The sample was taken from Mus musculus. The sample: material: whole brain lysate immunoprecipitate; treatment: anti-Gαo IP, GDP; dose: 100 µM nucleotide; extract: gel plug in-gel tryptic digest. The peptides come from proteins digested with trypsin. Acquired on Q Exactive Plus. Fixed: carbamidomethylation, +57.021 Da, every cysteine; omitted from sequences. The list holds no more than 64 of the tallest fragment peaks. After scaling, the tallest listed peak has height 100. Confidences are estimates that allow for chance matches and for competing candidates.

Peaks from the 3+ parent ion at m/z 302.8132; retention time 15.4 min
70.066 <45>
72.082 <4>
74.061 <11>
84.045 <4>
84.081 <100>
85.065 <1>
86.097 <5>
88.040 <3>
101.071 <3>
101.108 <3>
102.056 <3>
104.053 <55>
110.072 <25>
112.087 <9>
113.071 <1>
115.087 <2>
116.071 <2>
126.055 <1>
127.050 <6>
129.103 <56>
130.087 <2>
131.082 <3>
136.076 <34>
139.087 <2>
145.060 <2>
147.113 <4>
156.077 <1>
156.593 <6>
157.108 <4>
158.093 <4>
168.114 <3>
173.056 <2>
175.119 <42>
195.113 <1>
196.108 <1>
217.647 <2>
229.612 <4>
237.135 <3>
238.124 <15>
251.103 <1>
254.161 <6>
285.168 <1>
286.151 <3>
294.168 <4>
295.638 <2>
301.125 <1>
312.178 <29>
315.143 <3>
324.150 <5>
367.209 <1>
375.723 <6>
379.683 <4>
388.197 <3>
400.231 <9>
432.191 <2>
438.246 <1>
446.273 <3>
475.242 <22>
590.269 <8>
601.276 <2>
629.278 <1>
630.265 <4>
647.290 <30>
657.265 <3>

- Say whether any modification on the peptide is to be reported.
  No, nothing to report.

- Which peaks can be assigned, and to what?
  175.119 [y1 +R] | 312.178 [y2 +H] | 156.593 [y2 2+] | 475.242 [y3 +Y] | 238.124 [y3 2+] | 590.269 [y4 +D] | 295.638 [y4 2+] | 647.290 [y5 +G] | 324.150 [y5 2+] | 388.197 [y6 2+ +K] | 432.191 [b4] | 157.108 [y1-H2O] | 158.093 [y1-NH3] | 294.168 [y2-H2O] | 229.612 [y3-NH3 2+] | 629.278 [y5-H2O] | 630.265 [y5-NH3] | 315.143 [y5-H2O 2+] | 379.683 [y6-NH3 2+] | 145.060 [int GD-CO] | 173.056 [int GD] | 84.081 [immonium K-NH3] | 88.040 [immonium D] | 101.108 [immonium K] | 104.053 [immonium M] | 110.072 [immonium H] | 112.087 [immonium R-NH3] | 136.076 [immonium Y]

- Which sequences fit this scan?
  MKGDYHR
Match probability: 0.99